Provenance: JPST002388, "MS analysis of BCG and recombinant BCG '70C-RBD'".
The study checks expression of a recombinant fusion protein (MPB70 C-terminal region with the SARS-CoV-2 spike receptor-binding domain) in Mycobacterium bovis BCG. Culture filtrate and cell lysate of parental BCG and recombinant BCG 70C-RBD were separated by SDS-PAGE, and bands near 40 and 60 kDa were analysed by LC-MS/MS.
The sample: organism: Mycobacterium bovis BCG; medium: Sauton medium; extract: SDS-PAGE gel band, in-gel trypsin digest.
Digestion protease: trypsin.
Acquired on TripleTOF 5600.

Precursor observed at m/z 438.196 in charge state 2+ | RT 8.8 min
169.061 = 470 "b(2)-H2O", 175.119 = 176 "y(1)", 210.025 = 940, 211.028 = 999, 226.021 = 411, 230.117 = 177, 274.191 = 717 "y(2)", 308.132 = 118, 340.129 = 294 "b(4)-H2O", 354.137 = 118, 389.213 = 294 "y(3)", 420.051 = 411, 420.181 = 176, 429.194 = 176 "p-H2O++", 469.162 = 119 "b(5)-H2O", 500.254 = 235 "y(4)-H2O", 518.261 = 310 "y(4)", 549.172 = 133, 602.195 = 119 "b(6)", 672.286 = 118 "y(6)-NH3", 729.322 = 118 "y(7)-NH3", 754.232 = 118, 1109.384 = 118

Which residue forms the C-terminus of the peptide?
That is arginine (R).

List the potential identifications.
EGGNEDVR - 99%

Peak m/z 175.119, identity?
At m/z 175.119 the ion is y(1), which denotes the last residue (R), charge 1+.

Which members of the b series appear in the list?
b6.